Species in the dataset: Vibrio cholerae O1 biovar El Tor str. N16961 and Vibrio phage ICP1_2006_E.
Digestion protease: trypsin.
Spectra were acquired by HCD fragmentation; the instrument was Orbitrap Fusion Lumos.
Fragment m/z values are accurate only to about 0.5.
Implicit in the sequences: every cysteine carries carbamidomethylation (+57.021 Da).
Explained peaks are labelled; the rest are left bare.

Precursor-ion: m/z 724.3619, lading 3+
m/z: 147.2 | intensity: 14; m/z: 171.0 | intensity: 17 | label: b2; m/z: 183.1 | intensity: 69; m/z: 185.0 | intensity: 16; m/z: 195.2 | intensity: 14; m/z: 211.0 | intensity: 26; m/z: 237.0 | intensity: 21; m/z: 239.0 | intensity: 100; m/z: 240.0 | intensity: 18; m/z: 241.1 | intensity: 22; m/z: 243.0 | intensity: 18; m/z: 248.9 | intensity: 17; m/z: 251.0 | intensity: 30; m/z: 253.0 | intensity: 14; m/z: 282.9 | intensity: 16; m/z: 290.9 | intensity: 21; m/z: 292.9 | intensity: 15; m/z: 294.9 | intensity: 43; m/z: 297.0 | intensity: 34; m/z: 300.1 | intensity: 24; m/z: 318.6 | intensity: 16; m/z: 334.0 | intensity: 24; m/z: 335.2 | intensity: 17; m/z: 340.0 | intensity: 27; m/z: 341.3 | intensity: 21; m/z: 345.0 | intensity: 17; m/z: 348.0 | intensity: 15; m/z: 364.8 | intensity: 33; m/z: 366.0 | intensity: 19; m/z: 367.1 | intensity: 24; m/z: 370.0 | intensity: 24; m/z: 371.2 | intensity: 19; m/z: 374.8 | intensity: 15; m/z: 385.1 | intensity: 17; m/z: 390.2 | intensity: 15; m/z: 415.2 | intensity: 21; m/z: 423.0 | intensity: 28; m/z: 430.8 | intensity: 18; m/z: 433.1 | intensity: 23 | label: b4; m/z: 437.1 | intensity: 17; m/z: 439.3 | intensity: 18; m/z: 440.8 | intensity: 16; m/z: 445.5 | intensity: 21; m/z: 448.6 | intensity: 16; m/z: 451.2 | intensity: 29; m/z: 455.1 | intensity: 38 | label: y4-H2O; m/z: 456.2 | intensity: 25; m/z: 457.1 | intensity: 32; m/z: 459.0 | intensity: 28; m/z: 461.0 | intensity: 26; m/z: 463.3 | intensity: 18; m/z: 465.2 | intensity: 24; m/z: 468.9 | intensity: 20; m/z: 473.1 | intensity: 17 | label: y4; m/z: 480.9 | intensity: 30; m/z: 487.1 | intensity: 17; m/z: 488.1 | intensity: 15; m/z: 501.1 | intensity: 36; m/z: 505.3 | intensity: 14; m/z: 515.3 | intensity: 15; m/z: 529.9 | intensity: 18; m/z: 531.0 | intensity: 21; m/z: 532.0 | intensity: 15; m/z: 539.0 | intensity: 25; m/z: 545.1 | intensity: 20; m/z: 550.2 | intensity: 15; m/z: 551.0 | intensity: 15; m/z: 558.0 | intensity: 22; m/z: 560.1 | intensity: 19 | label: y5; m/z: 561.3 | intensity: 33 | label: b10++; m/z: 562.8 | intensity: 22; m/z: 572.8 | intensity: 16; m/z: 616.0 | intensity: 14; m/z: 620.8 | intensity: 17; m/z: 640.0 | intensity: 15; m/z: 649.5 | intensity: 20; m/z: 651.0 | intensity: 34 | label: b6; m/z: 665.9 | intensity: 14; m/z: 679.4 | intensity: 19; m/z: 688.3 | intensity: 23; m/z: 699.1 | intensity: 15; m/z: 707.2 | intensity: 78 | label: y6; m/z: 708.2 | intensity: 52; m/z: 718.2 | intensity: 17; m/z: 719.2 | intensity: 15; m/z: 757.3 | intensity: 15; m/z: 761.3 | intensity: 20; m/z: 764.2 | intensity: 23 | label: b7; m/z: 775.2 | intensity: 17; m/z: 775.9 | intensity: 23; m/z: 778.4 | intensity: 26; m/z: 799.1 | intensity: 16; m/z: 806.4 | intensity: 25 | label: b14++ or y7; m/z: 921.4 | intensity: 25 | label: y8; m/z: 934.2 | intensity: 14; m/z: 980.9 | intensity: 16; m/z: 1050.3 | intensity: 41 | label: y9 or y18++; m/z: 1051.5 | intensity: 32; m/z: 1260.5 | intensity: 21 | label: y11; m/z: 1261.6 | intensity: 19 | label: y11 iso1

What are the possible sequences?
AVDM(+15.99)AFLM(+15.99)PIEDVFSIQGR
P(correct): 0.99

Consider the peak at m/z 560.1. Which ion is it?
mz=560.1; ion=y5; description=the last 5 residues (SIQGR), charge 1+

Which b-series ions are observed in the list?
b2, b4, b6, b7 and b10.

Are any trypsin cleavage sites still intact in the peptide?
No site was missed.